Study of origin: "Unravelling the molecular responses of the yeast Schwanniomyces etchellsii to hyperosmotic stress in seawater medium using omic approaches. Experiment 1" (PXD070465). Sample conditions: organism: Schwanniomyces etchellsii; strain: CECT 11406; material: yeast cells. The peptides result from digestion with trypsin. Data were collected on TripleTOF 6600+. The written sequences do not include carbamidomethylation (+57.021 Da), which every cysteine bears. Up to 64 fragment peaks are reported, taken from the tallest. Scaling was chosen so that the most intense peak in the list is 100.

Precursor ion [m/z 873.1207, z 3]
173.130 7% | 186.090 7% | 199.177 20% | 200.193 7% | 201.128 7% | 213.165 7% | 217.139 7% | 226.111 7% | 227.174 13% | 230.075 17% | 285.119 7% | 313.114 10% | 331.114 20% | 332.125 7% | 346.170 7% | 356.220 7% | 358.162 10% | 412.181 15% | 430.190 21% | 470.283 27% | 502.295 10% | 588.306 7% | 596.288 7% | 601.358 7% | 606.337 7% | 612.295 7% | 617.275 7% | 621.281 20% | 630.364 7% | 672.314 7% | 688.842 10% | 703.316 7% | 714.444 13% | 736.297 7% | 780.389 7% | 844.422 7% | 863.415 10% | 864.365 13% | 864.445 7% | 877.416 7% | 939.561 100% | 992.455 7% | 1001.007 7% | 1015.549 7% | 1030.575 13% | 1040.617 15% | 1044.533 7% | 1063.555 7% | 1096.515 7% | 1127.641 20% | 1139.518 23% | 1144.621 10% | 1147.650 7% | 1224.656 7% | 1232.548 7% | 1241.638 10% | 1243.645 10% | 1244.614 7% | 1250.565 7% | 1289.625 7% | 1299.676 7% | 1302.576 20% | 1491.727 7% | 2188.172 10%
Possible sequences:
1) DNTVELYKVENANSTPQLVDVLR [0.99]
Modified residues: none; Theoretical neutral mass: 2616.3395 Da; Mass error: +0.3 ppm; Intensity explained: 42%; Backbone bonds with an ion: 11 of 22; Residues whose order the peaks leave open: D1-N2, T3-V4, E5-L6, Y7-E10, N11-A12, P16-Q17, D20-R23
Peak assignments:
ion	m/z
y8	939.561
y8(2+)	470.283
b4	430.190
y10	1127.641
b2	230.075
y9	1040.617
b4-H2O	412.181
y6	714.444
b3-H2O	313.114
y4	502.295
b12(2+)	688.842
y19	2188.172
b10(2+)	596.288
y5	601.358
b6	672.314
b9-H2O	1044.533
y11-NH3	1224.656